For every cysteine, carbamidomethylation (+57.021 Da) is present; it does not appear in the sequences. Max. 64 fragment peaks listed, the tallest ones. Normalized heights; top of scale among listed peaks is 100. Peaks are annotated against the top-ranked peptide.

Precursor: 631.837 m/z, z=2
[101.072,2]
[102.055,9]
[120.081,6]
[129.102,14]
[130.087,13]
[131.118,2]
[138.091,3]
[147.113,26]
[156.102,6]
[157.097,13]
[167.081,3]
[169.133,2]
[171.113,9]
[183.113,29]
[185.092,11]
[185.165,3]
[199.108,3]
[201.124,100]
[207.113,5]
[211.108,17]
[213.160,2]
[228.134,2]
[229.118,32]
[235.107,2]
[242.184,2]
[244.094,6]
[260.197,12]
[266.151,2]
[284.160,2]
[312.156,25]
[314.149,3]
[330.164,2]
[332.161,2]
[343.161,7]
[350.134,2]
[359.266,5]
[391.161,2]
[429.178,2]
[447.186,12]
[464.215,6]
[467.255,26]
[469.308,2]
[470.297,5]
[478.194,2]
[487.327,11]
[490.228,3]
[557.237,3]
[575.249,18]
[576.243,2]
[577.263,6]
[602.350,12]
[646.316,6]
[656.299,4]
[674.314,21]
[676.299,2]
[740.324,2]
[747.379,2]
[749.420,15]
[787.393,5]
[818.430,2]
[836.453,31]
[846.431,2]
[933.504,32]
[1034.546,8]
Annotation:
ion	m/z
imm Q	101.072
a1	102.055
imm F	120.081
y1-H2O	129.102
y1-NH3	130.087
y1	147.113
int. PS-CO	157.097
int. PS-H2O	167.081
int. TP-CO	171.113
int. PS	185.092
int. VI-CO	185.165
int. TP	199.108
a2	201.124
int. SF-CO	207.113
b2-H2O	211.108
int. VI	213.160
int. QV	228.134
b2	229.118
int. SF	235.107
y2-H2O	242.184
int. DQ	244.094
y2	260.197
b3-H2O	312.156
int. PSF-H2O	314.149
b3	330.164
int. PSF	332.161
int. DQV	343.161
int. SFD	350.134
y3	359.266
int. FDQ	391.161
int. PSFD	447.186
y8++	467.255
y4-NH3	470.297
int. SFDQ	478.194
y4	487.327
int. FDQV	490.228
int. PSFDQ	575.249
y5	602.350
int. PSFDQV	674.314
y6	749.420
y7	836.453
y8	933.504
y9	1034.546
Peptide call: EVTPSFDQVIK
Match probability: 99%
Modifications: none
Calculated mass: 1261.6554 Da
Explained intensity: 86%
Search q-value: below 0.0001
Neutral mass: 1261.659 Da
Order not shown by the fragments: E1-V2

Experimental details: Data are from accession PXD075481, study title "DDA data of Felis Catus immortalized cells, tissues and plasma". Species of origin: Felis catus. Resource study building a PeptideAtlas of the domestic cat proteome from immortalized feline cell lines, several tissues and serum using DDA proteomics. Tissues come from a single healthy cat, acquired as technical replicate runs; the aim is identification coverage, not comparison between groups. The sample: material: brain tissue; health: healthy. The proteins were cleaved with trypsin. Setup: Q Exactive HF, HCD.